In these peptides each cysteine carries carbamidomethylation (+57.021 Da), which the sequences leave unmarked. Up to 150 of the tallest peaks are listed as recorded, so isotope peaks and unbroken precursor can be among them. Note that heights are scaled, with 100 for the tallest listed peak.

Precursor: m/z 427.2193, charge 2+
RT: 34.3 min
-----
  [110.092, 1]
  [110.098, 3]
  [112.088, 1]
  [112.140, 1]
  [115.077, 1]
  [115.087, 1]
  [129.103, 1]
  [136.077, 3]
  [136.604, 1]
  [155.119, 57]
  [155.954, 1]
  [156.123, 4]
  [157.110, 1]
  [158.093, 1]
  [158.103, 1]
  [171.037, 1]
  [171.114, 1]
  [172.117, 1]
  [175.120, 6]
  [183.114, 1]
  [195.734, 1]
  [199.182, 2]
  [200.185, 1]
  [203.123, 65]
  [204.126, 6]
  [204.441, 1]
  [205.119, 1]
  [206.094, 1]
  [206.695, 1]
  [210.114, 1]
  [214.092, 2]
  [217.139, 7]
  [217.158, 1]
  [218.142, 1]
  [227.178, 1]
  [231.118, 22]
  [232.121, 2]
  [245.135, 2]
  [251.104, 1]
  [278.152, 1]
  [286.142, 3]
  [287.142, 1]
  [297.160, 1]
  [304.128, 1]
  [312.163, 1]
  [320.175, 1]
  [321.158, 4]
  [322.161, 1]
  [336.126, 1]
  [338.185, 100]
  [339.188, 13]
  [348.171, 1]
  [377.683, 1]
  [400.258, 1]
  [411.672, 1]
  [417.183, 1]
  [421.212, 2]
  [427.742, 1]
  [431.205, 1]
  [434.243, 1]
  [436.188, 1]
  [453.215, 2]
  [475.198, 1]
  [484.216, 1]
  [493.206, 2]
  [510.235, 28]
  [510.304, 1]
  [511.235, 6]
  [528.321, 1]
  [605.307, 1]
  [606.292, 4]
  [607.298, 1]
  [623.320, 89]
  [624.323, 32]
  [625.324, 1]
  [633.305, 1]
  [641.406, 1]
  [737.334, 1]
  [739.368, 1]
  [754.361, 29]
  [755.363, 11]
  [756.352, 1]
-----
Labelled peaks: y1 = 175.120 | y2 = 338.185 | y3 = 453.215 | y4 = 510.235 | y5 = 623.320 | y5^2+ = 312.163 | y6 = 754.361 | y6^2+ = 377.683 | b2 = 231.118 | y1-H2O = 157.110 | y1-NH3 = 158.093 | y2-H2O = 320.175 | y2-NH3 = 321.158 | y3-NH3 = 436.188 | y4-NH3 = 493.206 | y5-H2O = 605.307 | y5-NH3 = 606.292 | y6-NH3 = 737.334 | a2 = 203.123 | internal LG = 171.114 | internal ML-CO = 217.139 | internal ML = 245.135 | internal LGD = 286.142 | internal MLGD = 417.183 | R-NH3 immonium = 112.088 | Y immonium = 136.077 | a2 iso1 = 204.126 | internal ML-CO iso1 = 218.142 | b2 iso1 = 232.121 | y2-NH3 iso1 = 322.161 | y2 iso1 = 339.188 | y4 iso1 = 511.235 | y5-NH3 iso1 = 607.298 | y5 iso1 = 624.323 | y5 iso2 = 625.324 | y6 iso1 = 755.363
Top hit: VMLGDYR
P(correct): 99%
Lower-ranked matches: none
Modifications: none; Molecular formula: C37H60N10O11S; Theoretical neutral mass: 852.4164 Da; Error: +9.0 ppm; Share of listed intensity explained: 84%; Protein match: Tyrosine-protein kinase CSK (CSK, P41240); Residues: 209-215; Organism: Homo sapiens; Neutral mass: 852.424 Da

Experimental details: Material from Homo sapiens was analysed. The experiment used HCD for fragmentation.